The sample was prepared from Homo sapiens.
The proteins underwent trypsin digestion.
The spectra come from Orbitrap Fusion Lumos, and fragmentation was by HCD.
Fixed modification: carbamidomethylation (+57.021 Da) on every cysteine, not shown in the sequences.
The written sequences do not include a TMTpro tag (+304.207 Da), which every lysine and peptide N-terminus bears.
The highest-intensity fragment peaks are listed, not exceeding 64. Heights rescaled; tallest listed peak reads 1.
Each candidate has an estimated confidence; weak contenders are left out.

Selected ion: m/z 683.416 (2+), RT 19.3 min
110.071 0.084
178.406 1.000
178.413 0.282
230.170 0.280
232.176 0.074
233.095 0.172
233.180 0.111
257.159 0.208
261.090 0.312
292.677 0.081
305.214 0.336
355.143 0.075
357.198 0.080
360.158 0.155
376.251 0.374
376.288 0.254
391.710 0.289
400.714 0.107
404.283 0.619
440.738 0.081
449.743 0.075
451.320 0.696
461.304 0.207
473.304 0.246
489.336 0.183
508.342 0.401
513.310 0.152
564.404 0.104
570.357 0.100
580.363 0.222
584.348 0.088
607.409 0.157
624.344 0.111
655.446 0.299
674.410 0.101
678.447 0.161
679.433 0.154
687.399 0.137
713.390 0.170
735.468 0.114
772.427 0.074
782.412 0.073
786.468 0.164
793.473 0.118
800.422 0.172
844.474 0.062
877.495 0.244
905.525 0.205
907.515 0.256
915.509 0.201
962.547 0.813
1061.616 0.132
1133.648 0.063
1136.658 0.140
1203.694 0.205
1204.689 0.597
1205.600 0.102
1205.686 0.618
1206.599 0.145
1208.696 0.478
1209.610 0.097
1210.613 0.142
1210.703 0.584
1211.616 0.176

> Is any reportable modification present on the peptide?
The answer is no.

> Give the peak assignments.
y1 +K = 451.320 | y2 +E = 580.363 | y3 +V = 679.433 | y5 +PE = 905.525 | y6 +G = 962.547 | b1 +V = 404.283 | b2 +G = 461.304 | b4 +PE = 687.399 | b5 +V = 786.468 | b6 +E = 915.509 | a1 = 376.288 | parent-H2O++ = 674.410 | whole tag = 305.214

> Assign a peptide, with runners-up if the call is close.
VGPEVEK
Match confidence: fairly confident, 95%

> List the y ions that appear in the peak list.
y1, y2, y3, y5 and y6.